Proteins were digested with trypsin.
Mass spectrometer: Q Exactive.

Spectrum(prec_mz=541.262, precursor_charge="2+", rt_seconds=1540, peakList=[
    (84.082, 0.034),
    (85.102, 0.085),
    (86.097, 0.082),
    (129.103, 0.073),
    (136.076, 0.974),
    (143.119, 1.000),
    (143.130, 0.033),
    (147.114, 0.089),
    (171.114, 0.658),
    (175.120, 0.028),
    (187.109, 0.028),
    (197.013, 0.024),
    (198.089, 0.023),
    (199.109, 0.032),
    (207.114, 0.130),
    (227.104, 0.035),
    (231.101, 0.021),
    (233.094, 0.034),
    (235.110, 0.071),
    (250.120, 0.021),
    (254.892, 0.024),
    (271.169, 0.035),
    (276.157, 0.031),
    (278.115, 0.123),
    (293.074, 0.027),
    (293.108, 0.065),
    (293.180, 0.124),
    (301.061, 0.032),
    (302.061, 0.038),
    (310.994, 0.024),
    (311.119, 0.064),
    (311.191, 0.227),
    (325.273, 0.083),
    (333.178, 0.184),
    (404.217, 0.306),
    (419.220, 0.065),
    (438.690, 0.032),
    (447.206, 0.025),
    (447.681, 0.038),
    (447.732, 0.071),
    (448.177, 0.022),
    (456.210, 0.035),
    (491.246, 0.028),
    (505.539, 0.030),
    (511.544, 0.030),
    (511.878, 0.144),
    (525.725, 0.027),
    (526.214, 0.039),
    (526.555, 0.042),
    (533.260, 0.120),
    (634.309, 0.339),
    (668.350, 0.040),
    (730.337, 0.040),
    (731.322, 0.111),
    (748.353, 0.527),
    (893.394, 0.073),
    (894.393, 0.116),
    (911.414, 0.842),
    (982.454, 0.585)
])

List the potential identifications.
VAYNTEAGEK - 0.99

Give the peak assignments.
a2 = 143.119, Y immonium = 136.076, y8 = 911.414, b2 = 171.114, y9 = 982.454, y7 = 748.353, y6 = 634.309, y4 = 404.217, y3 = 333.178, int. AY-CO = 207.114, int. YN = 278.115, y5 = 533.260, y8-NH3 = 894.393, y7-NH3 = 731.322, y1 = 147.114, y1-H2O = 129.103, int. AY = 235.110, y7-H2O = 730.337, y8^2+ = 456.210, K-NH3 immonium = 84.082, y2 = 276.157, y8-H2O^2+ = 447.206, int. YN-CO = 250.120, int. TE = 231.101

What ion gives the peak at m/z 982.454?
m/z 982.454 = y9; the last 9 residues (AYNTEAGEK), charge 1+.